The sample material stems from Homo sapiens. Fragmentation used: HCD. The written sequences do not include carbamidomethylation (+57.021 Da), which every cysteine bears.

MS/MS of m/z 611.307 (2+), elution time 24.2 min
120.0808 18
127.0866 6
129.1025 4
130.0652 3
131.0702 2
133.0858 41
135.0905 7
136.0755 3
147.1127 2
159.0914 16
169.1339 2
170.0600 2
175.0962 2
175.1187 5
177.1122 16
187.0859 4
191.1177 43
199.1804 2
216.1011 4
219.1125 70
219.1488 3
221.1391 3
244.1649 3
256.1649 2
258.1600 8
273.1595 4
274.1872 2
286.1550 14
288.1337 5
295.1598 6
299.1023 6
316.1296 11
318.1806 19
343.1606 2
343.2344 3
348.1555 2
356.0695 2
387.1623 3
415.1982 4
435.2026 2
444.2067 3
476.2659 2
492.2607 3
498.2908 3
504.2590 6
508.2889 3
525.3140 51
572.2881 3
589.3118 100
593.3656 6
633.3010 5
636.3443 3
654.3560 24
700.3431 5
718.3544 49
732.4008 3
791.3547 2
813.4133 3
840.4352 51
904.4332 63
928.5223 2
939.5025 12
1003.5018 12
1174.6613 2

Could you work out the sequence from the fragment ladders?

Precursor m/z = 611.307, charge = 2+, neutral mass = 1220.599 Da.

y-ion series, C-terminus onward, starting at 19.018 (water plus a proton):
y1 175.1187: +156.1009 = R
y2 274.1872: +99.0685 = V
y4 492.2607: +218.0735 = a gap, perhaps A + M(+15.99), or M + S
y5 589.3118: +97.0511 = P
y6 718.3544: +129.0426 = E
y7 904.4332: +186.0788 = W
y8 1003.5018: +99.0686 = V
Subtracting the last y ion from MH+: 218.10 = a gap, perhaps A + F

From a start of one proton (1.007), the b ions read from the N-terminal end:
b2 219.1125: +218.1052 = a gap, perhaps A + F
b3 318.1806: +99.0681 = V
b4 504.2590: +186.0784 = W
b5 633.3010: +129.0420 = E

Result: {218.1052}VWEP{218.0735}VR, incomplete where a mass is shown.

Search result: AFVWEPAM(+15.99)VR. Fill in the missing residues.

AF accounts for the 218.1052 gap (calc. 218.106).
AM(+15.99) accounts for the 218.0735 gap (calc. 218.073).
Its calculated mass is 1220.601 Da, and the precursor gives 1220.599.

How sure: very high
Interpreted peaks: 120.0808 (Imm-F) | 159.0914 (Imm-W) | 175.1187 (y1+) | 191.1177 (a2+) | 219.1125 (b2+) | 258.1600 (internal-VW-CO) | 274.1872 (y2+) | 286.1550 (internal-VW) | 288.1337 (internal-WE-CO) | 295.1598 (y5++) | 316.1296 (internal-WE) | 318.1806 (b3+) | 415.1982 (internal-VWE) | 444.2067 (y7-NH3++) | 476.2659 (a4+) | 492.2607 (y4+) | 504.2590 (b4+) | 525.3140 (y5-CH4SO+) | 572.2881 (y5-NH3+) | 589.3118 (y5+) | 633.3010 (b5+) | 654.3560 (y6-CH4SO+) | 700.3431 (y6-H2O+) | 718.3544 (y6+) | 840.4352 (y7-CH4SO+) | 904.4332 (y7+) | 939.5025 (y8-CH4SO+) | 1003.5018 (y8+)